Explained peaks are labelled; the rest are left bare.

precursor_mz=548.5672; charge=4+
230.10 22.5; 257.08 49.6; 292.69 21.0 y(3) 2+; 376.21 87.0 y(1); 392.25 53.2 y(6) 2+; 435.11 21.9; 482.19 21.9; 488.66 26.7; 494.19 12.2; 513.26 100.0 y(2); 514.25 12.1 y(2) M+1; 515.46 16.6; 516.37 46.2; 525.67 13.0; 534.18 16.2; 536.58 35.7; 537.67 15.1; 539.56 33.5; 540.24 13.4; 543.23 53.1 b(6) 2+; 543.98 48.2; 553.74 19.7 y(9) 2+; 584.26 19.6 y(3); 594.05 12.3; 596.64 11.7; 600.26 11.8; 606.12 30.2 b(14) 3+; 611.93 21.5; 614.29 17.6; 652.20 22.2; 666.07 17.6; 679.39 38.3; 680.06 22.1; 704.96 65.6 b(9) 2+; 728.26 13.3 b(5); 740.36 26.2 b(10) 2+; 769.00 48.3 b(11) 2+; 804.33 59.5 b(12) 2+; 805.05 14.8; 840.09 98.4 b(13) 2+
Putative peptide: (tmt)-ANSPEK(tmt)PPEAGAAHK(tmt), 99%
Mods: a TMT 6/10/11-plex tag on the N-terminus, a TMT 6/10/11-plex tag on K6 and a TMT 6/10/11-plex tag on K15 | Elemental formula: C88[13C]12H162N23[15N]3O28 | Monoisotopic mass: 2190.2366 Da | Precursor mass error: +1.4 ppm | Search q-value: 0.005 | Protein match: Leucine-rich repeat and WD repeat-containing protein 1 (LRWD1, Q9UFC0) | Organism: Homo sapiens | Order not shown by the fragments: A1-E5, P7-E9

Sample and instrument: Sample source (organism): Homo sapiens. The protein sample was treated with trypsin for digestion. MS/MS on Orbitrap Fusion, fragmentation by CID. Fragments were measured at unit resolution, so match them within 0.5 m/z.